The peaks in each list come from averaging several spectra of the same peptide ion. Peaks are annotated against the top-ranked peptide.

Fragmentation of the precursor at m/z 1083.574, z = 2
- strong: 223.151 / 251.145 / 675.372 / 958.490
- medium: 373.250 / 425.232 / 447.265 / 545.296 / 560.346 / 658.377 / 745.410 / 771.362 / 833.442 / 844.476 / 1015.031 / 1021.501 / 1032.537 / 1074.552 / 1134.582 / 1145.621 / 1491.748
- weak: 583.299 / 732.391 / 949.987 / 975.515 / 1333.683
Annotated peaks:
y3: 373.250
y5: 545.296
y6: 658.377
y7: 745.410
y8: 844.476
y9: 975.515
y10: 1032.537
y11: 1145.621
y13: 1333.683
y15: 1491.748
y19++: 958.490
y20++: 1015.031
b2: 251.145
b4: 447.265
b5: 560.346
b6: 675.372
b7: 732.391
b8: 833.442
b10: 1021.501
b11: 1134.582
a2: 223.151
p-H2O++: 1074.552
PVID internal: 425.232
PVIDGT internal: 583.299
Putative peptide: HIPVIDGTGMLGMVSIGDVVR [99%]
Theoretical neutral mass: 2165.1337 Da
Bonds covered: 15 of 20
Residues the ladder does not order: P3-V4, G9-M10, G17-D18, V19-R21

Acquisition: The sample was obtained from Zea mays. Fragmentation was done with CID.